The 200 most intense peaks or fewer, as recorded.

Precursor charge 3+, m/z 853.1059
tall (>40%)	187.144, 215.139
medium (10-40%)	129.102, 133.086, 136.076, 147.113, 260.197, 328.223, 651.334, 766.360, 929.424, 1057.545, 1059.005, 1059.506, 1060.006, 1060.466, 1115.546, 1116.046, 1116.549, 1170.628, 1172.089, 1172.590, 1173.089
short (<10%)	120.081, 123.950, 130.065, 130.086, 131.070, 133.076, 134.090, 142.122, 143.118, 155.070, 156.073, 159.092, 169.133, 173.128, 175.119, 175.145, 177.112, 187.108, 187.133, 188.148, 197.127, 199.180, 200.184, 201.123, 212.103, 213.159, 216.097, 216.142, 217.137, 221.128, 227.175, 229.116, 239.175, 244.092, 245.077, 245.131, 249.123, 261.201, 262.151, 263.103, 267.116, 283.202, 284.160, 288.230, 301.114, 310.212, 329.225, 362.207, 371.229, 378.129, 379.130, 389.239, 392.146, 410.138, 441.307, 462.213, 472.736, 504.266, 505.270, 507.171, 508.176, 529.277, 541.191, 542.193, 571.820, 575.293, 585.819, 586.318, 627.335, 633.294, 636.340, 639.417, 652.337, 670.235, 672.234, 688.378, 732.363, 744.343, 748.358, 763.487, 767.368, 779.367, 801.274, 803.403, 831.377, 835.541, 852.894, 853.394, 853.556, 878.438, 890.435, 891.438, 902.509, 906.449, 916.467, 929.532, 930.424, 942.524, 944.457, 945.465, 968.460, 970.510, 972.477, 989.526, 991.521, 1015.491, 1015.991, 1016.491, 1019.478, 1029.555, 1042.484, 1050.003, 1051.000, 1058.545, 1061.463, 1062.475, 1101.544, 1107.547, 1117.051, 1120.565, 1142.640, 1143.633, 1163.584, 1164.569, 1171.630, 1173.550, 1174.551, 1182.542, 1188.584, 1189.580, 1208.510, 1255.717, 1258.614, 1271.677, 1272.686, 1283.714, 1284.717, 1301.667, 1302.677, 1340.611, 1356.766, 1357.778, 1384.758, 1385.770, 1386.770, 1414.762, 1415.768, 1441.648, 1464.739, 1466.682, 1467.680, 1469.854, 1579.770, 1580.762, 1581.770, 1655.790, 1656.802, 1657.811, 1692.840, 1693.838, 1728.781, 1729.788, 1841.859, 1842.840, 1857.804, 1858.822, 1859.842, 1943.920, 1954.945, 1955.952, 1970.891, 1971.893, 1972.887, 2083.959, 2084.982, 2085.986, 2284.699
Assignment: TLLLSSMRPNTGLIMYDFDEIK, very likely
Mods: none
Molecular formula: C114H185N27O35S2
Error: -0.4 ppm
Backbone bonds with an ion: 16 of 21
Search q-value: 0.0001
Measured neutral mass: 2556.296 Da
Stretches of unproven order: T1-L2, S6-M7, P9-G12
Marked peaks: 120.08: imm. F; 129.10: y1-H2O+; 130.09: y1-NH3+; 136.08: imm. Y; 147.11: y1+; 173.13: internal-LS-CO; 187.14: a2+; 188.15: a2+ isotope; 197.13: b2-H2O+; 199.18: internal-LL-CO; 200.18: internal-LL-CO isotope; 201.12: internal-LS; 212.10: internal-PN; 215.14: b2+; 216.10: internal-NT; 216.14: b2+ isotope; 217.14: internal-IM-CO; 227.18: internal-LL; 245.08: internal-DE; 245.13: internal-IM; 260.20: y2+; 261.20: y2+ isotope; 263.10: internal-DF; 310.21: b3-H2O+; 328.22: b3+; 329.23: b3+ isotope; 371.23: y3-H2O+; 378.13: internal-DFD; 379.13: internal-DFD isotope; 389.24: y3+; 392.15: internal-FDE; 410.14: internal-MYD; 441.31: b4+; 462.21: internal-SSMR; 504.27: y4+; 505.27: y4+ isotope; 507.17: internal-DFDE; 508.18: internal-DFDE isotope; 541.19: internal-YDFD; 542.19: internal-YDFD isotope; 627.34: b12-H2O++; 636.34: b12++; 651.33: y5+; 652.34: y5+ isotope; 766.36: y6+; 767.37: y6+ isotope; 902.51: b8+; 906.45: y15++; 929.42: y7+; 930.42: y7+ isotope; 1015.49: y17++; 1015.99: y17++ isotope; 1016.49: y17++ 2nd isotope; 1050.00: y18-H2O++; 1059.01: y18++; 1059.51: y18++ isotope; 1060.01: y18++ 2nd isotope; 1060.47: y8+; 1061.46: y8+ isotope; 1062.48: y8+ 2nd isotope; 1115.55: y19++; 1116.05: y19++ isotope; 1116.55: y19++ 2nd isotope; 1117.05: y19++ 3rd isotope; 1163.58: y20-NH3++; 1172.09: y20++; 1172.59: y20++ isotope; 1173.09: y20++ 2nd isotope; 1173.55: y9+; 1174.55: y9+ isotope; 1271.68: b12+; 1272.69: b12+ isotope; 1356.77: a13+; 1357.78: a13+ isotope; 1384.76: b13+; 1385.77: b13+ isotope; 1386.77: b13+ 2nd isotope; 1655.79: y14+; 1656.80: y14+ isotope; 1657.81: y14+ 2nd isotope

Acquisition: The sample analysed here came from Marchantia polymorpha. Digest: trypsin. Spectra were recorded on Orbitrap Exploris 480 using HCD fragmentation.